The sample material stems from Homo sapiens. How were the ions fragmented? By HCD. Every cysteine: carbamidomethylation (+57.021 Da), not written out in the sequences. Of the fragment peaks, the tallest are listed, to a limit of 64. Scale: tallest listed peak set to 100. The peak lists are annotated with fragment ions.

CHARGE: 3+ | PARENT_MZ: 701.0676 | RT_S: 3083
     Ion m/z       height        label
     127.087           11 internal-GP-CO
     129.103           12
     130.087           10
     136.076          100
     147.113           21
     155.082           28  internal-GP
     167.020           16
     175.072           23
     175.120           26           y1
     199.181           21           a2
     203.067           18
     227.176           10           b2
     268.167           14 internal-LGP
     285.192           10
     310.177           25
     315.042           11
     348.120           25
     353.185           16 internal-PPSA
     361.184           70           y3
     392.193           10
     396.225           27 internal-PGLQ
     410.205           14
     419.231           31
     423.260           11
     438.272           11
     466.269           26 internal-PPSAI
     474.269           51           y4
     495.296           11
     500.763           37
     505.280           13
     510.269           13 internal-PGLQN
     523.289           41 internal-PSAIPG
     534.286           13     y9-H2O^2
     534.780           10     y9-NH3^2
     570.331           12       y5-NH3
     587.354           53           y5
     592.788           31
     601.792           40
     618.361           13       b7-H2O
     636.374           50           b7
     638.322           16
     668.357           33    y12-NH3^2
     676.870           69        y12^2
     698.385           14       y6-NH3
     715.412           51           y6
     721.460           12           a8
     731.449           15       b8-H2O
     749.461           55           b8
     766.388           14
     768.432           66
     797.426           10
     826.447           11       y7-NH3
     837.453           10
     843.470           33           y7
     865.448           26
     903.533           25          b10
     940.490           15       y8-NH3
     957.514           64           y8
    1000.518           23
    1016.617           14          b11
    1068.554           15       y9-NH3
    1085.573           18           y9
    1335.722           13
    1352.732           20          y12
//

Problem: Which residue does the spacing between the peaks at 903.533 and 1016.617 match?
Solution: A gap of 113.084 fits leucine or isoleucine (L/I), residue mass 113.084.

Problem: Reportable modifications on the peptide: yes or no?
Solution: Modifications to report: none.

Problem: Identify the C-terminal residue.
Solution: Arginine, written R.

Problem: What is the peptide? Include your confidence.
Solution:
- LLGPPSAIPGLQNQQLLGER (high, 99%)

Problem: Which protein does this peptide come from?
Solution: Voltage-dependent L-type calcium channel subunit beta-3 (CACNB3, P54284), residues 369 to 388.

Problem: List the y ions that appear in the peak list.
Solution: y1, y3, y4, y5, y6, y7, y8, y9 and y12.

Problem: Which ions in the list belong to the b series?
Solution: b2, b7, b8, b10 and b11.

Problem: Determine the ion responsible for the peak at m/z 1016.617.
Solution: That peak, m/z 1016.617, is b11: the first 11 residues (LLGPPSAIPGL), charge 1+.